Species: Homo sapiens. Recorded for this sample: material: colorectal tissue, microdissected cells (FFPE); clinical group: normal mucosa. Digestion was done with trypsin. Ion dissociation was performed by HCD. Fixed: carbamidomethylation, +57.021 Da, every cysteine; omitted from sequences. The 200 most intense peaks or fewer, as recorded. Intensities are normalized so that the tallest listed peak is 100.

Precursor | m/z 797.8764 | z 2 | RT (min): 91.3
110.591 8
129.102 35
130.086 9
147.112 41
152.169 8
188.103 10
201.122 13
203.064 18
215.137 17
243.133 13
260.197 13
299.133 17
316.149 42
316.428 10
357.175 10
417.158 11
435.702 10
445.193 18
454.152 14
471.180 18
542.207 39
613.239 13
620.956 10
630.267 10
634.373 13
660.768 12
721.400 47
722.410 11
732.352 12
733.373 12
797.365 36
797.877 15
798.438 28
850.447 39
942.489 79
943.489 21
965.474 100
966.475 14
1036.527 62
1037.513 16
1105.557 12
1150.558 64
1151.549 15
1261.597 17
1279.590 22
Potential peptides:
1. SDIENADESSSSILK, confident, 99%
Calculated monoisotopic mass: 1593.7370 Da | Error: +0.8 ppm | Matched intensity: 66% | Precursor neutral mass: 1593.738 Da | Residues whose order the peaks leave open: S1-D2, S10-I13
Annotation:
- y1-H2O, 129.102
- y1-NH3, 130.086
- y1, 147.112
- internal-SI, 201.122
- b2, 203.064
- internal-IE-CO, 215.137
- internal-IE, 243.133
- y2, 260.197
- b3, 316.149
- internal-IEN, 357.175
- b4, 445.193
- b5-NH3, 542.207
- b6-NH3, 613.239
- b6, 630.267
- y6, 634.373
- y7, 721.400
- y7 iso1, 722.410
- prec++, 797.877
- y8, 850.447
- y9, 965.474
- y9 iso1, 966.475
- y10, 1036.527
- y11, 1150.558
- y12-H2O, 1261.597
- y12, 1279.590